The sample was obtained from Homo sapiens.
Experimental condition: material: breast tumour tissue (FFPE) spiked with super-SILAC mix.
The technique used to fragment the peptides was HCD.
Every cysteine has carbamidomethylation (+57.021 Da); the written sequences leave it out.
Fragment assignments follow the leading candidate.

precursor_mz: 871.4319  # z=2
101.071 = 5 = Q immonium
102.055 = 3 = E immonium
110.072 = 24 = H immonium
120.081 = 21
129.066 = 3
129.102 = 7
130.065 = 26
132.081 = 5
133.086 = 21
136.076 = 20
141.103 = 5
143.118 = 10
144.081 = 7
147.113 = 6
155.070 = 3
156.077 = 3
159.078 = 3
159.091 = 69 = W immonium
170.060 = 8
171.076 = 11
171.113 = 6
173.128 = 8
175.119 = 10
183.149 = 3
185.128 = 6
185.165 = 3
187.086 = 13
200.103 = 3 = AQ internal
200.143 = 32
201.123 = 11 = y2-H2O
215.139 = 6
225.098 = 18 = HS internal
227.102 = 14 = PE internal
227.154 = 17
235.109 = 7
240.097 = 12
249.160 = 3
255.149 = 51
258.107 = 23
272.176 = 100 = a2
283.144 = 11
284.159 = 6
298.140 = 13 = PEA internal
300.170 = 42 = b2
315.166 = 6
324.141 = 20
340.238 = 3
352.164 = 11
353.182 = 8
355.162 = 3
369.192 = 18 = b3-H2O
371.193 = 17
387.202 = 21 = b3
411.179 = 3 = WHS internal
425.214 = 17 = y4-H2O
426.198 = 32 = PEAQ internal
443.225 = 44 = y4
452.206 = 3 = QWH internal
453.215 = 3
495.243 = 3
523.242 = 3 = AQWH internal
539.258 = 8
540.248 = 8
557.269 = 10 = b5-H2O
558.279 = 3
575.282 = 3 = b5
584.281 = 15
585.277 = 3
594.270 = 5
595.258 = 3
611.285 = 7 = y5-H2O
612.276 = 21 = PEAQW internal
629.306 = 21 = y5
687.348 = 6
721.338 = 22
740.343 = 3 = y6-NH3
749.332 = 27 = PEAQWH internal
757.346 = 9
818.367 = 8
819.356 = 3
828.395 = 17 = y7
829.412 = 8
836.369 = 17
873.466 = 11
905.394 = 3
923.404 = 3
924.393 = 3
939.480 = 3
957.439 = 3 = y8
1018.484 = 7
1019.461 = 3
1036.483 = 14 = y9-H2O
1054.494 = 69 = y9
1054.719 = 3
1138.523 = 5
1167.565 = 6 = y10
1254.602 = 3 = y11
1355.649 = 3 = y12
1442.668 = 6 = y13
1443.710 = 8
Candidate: WLSTSIPEAQWHSSL, near certain
Chemical formula: C80H116N20O24
Calculated monoisotopic mass: 1740.8471 Da
From protein: Fatty acid synthase (FASN, P49327)